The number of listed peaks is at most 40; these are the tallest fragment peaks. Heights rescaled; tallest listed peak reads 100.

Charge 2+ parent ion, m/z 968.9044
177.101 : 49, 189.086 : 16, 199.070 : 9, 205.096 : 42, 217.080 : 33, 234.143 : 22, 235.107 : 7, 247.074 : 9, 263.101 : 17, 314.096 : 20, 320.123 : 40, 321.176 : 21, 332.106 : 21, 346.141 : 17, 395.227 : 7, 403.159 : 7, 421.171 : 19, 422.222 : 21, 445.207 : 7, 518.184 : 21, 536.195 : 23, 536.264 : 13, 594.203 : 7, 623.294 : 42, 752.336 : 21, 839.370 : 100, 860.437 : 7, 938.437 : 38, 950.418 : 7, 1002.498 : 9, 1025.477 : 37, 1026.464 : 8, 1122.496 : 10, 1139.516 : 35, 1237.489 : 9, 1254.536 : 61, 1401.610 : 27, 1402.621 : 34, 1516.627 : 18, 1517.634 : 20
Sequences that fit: {"GFDTDFDNSVSESNTSSK": "near certain"}
Modifications: none
Theoretical neutral mass: 1935.7970 Da
Precursor error: -1.4 ppm
Bonds covered: 15 of 17
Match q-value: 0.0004
Order not fixed by the main ion series: G1-F2, S17-K18
Peak identities:
177.101 : 49 [a2+], 189.086 : 16 [internal TS], 199.070 : 9 [internal DT-H2O], 205.096 : 42 [b2+], 217.080 : 33 [internal DT], 234.143 : 22 [y2+], 235.107 : 7 [internal FD-CO], 247.074 : 9 [none], 263.101 : 17 [internal FD], 314.096 : 20 [internal DTD-H2O], 320.123 : 40 [b3+], 321.176 : 21 [y3+], 332.106 : 21 [internal DTD], 346.141 : 17 [none], 395.227 : 7 [none], 403.159 : 7 [b4-H2O+], 421.171 : 19 [b4+], 422.222 : 21 [y4+], 445.207 : 7 [none], 518.184 : 21 [b5-H2O+], 536.195 : 23 [b5+], 536.264 : 13 [y5+], 594.203 : 7 [none], 623.294 : 42 [y6+], 752.336 : 21 [y7+], 839.370 : 100 [y8+], 860.437 : 7 [none], 938.437 : 38 [y9+], 950.418 : 7 [none], 1002.498 : 9 [none], 1025.477 : 37 [y10+], 1026.464 : 8 [none], 1122.496 : 10 [y11-NH3+], 1139.516 : 35 [y11+], 1237.489 : 9 [none], 1254.536 : 61 [y12+], 1401.610 : 27 [y13+], 1402.621 : 34 [y13+ iso1], 1516.627 : 18 [y14+], 1517.634 : 20 [y14+ iso1]

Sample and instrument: Digestion was done with trypsin. Run on Q Exactive.